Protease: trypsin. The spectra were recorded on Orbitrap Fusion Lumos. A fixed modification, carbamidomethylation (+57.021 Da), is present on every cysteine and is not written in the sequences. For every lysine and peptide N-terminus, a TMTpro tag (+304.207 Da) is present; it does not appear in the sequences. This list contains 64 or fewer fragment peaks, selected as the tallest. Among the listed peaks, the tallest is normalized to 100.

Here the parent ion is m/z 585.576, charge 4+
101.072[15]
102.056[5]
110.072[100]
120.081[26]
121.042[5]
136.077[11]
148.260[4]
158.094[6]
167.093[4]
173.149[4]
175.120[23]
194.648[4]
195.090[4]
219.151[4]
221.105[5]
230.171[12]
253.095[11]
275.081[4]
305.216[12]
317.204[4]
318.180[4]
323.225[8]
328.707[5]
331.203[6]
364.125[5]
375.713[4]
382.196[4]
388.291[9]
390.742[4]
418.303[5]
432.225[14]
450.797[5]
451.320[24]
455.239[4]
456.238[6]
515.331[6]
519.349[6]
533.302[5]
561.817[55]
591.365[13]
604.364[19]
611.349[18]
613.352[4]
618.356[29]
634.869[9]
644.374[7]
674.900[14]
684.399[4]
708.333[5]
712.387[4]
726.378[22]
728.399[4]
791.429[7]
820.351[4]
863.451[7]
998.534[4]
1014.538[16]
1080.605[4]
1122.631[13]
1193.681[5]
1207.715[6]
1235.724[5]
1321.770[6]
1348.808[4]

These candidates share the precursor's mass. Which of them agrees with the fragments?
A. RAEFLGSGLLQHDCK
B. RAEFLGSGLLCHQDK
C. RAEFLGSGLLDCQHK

Candidate A: RAEFLGSGLLQHDCK.

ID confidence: very high
Assignments: y1 (451.320), y2 (611.349), y3 (726.378), y4 (863.451), y4^2 (432.225), b3^2 (331.203), b7^2 (533.302), b8 (1122.631), b8^2 (561.817), b9 (1235.724), b9^2 (618.356), b10 (1348.808), b10^2 (674.900), b2-17 (515.331), b3-17 (644.374), b4-17 (791.429), a9 (1207.715), int HD (253.095), int FLG (318.180), Q immonium (101.072), E immonium (102.056), H immonium (110.072), F immonium (120.081), tag ion (305.216)